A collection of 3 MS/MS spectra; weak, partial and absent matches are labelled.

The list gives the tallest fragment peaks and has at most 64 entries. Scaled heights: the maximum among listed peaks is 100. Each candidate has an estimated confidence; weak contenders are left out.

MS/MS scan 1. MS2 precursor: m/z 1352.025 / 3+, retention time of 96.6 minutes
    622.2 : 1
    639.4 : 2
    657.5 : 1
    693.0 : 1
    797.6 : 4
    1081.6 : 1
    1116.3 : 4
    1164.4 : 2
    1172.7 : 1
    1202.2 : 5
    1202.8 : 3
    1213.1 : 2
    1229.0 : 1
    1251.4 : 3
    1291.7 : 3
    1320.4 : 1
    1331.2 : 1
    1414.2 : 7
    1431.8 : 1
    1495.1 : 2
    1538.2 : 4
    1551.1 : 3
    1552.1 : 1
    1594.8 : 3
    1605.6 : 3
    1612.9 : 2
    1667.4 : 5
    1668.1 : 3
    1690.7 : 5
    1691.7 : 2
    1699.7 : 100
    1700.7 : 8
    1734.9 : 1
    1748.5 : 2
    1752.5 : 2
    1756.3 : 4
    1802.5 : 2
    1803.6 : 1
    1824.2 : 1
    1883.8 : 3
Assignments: 1699.7 (y30++); 1756.3 (y31++ +I); 1883.8 (b18); 1116.3 (b21++ +HPI); 1164.4 (b22++ +P)
First choice: GGSITQIPILTM[Oxidation]PNDDITHPIPDLTGFITEGQIYVDR [toss-up, 60%]

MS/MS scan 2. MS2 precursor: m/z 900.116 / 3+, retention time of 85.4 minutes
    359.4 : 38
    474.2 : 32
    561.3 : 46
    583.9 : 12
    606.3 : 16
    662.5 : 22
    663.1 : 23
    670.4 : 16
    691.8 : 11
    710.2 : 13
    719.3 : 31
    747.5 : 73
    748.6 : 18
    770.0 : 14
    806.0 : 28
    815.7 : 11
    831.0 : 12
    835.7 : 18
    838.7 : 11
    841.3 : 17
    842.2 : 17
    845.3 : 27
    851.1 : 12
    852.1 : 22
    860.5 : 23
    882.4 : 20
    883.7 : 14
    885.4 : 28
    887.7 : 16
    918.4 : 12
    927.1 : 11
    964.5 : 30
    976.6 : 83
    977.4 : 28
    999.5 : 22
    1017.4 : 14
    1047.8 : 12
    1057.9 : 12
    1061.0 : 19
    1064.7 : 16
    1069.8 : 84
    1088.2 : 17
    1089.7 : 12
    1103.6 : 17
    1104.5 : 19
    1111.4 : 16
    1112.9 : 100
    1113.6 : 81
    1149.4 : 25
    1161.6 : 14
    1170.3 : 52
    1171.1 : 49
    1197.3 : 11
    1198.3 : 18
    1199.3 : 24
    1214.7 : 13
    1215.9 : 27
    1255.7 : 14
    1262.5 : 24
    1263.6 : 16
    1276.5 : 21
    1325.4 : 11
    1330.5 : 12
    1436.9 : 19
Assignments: 359.4 (y3 +PDK); 474.2 (y4 +D); 561.3 (y5 +S); 747.5 (y6 +W); 860.5 (y7 +L); 1262.5 (y10 +C[+71.0371]DL); 662.5 (b12++); 1436.9 (b13 +L); 719.3 (b13++); 806.0 (b14++ +C[+71.0371]); 976.6 (b17++ +DLL); 1069.8 (b18++ +W); 1112.9 (b19++ +S); 1170.3 (b20++ +D); 710.2 (b13-H2O++); 748.6 (y6 M+1); 1263.6 (y10 M+1)
First choice: IMRPTDVPDQGLLC[+71.0371]DLLWSDPDK [very likely, 90%]

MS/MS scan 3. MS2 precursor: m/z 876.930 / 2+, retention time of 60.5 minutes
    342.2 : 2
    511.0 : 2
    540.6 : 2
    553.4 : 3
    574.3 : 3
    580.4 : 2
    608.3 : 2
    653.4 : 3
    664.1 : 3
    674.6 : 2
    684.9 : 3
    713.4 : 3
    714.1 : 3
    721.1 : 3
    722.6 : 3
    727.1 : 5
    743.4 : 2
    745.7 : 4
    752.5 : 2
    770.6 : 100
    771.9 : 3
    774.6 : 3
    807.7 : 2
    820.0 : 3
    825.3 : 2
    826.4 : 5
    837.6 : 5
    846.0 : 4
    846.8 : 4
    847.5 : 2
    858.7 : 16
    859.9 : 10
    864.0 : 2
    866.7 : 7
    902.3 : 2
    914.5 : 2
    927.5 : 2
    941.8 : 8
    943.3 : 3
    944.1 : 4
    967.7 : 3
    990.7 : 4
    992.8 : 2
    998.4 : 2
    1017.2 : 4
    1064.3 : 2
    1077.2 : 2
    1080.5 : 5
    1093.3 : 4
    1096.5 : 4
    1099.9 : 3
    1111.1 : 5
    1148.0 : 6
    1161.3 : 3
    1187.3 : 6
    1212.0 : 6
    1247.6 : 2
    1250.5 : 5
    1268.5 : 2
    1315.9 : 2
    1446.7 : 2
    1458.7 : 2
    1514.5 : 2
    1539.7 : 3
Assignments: 1268.5 (y12); 1539.7 (y14 +PC[+71.0371]); 770.6 (y14++); 820.0 (y15++ +V); 943.3 (b10); 1250.5 (y12-H2O); 713.4 (b7-NH3); 826.4 (b9-H2O); 1446.7 (b14-NH3)
First choice: NVPC[+71.0371]GTSGGVMIYIDR [very likely, 90%]

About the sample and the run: Derived from Homo sapiens. Proteins were digested with trypsin. Fragmentation by CID; spectra measured on LTQ Orbitrap. Fragment tolerance: 0.5 m/z.